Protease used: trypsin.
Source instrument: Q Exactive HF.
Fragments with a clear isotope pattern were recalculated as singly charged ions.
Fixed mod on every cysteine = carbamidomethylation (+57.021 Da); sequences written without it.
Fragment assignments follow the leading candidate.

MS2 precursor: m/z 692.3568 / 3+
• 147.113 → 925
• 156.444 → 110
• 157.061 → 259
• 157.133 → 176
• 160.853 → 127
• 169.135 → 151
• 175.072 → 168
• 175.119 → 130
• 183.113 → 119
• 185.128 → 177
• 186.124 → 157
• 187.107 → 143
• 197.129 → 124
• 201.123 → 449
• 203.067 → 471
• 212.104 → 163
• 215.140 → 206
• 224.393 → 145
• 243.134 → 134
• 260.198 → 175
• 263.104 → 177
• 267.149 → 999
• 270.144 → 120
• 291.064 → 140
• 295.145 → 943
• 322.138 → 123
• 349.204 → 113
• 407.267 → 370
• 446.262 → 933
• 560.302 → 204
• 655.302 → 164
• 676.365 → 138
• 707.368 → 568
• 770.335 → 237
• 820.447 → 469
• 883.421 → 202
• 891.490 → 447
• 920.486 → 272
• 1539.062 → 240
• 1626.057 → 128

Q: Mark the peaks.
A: y1+ at 147.113, y3+ at 349.204, y4+ at 446.262, y5+ at 560.302, y6+ at 707.368, y7+ at 820.447, y8+ at 891.490, b6+ at 655.302, b7+ at 770.335, b8+ at 883.421

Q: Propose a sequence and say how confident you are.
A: {"DPNNTIDISTLALFNPTTK": 0.99}